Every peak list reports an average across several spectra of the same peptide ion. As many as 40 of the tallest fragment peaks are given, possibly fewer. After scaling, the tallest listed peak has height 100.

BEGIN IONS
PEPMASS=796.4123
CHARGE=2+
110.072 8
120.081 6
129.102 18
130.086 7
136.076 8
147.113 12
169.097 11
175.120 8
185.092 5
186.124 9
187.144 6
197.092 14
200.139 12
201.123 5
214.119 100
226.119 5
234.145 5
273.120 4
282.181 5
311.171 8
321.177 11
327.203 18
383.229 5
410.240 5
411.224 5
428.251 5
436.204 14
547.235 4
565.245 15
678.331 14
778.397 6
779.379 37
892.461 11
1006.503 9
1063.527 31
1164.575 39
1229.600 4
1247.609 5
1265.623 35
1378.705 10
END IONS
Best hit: VNLTTGNITLEDSSK (0.99)
Modified residues: none | Bonds covered: 13 of 14 | Protein: Uncharacterized oxidoreductase YdhV (ydhV, P76192) | Residues: 12-26 | Order not shown by the fragments: V1-N2
Fragment matches:
214.12 → b2
1164.58 → y11
779.38 → y7
1265.62 → y12
1063.53 → y10
129.10 → y1-H2O
327.20 → b3
565.25 → y5
436.20 → y4
678.33 → y6
197.09 → b2-NH3
147.11 → y1
321.18 → y3
892.46 → y8
1378.71 → y13
1006.50 → y9
186.12 → a2
130.09 → y1-NH3
234.15 → y2
428.25 → b4
410.24 → b4-H2O
1247.61 → y12-H2O
411.22 → b4-NH3
273.12 → int. TGN
547.24 → y5-H2O

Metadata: The biological source of the sample is Escherichia coli. How were the ions fragmented? By HCD.